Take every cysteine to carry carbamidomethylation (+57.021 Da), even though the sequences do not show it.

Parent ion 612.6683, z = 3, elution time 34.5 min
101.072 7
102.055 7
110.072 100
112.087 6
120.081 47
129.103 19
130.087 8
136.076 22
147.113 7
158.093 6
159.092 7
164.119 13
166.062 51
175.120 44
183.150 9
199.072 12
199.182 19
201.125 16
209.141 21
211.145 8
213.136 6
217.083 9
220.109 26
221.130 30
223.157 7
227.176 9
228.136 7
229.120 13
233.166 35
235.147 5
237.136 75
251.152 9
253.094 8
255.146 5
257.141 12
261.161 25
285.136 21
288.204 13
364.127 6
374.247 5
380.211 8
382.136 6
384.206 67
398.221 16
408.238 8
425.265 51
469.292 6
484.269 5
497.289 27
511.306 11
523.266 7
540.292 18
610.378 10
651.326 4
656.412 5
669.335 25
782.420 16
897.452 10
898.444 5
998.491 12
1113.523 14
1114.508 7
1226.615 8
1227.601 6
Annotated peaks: 102.06 = immonium E; 110.07 = immonium H; 112.09 = immonium R-NH3; 120.08 = immonium F; 158.09 = y1-NH3; 175.12 = y1; 199.07 = int DT-H2O; 199.18 = int II-CO; 201.13 = int ID-CO; 209.14 = a2; 213.14 = y3^2+; 217.08 = int DT; 223.16 = int HL-CO; 227.18 = int II; 229.12 = int ID; 233.17 = int FI-CO; 237.14 = b2; 251.15 = int HL; 253.09 = int DH; 257.14 = int HF-CO; 261.16 = int FI; 285.14 = int HF; 288.20 = y2; 364.13 = int EDH-H2O; 374.25 = int FII; 382.14 = int EDH; 384.21 = b3; 398.22 = int HFI; 408.24 = y3-NH3; 425.27 = y3; 469.29 = a4; 497.29 = b4; 511.31 = int HFII; 523.27 = y4-NH3; 540.29 = y4; 610.38 = b5; 651.33 = y5-H2O; 669.34 = y5; 782.42 = y6; 897.45 = y7; 998.49 = y8; 1113.52 = y9; 1226.62 = y10
Call: VHFIIIDTDIEDHLR - 99%
Formula: C83H130N22O25; Error: +13.8 ppm; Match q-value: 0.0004; Observed mass: 1834.983 Da

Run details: Organisms in this study: Rattus norvegicus and Clonorchis sinensis. Sample conditions: time: adult stage. Digestion was done with trypsin. Tandem mass spectra were obtained on LTQ Orbitrap Elite.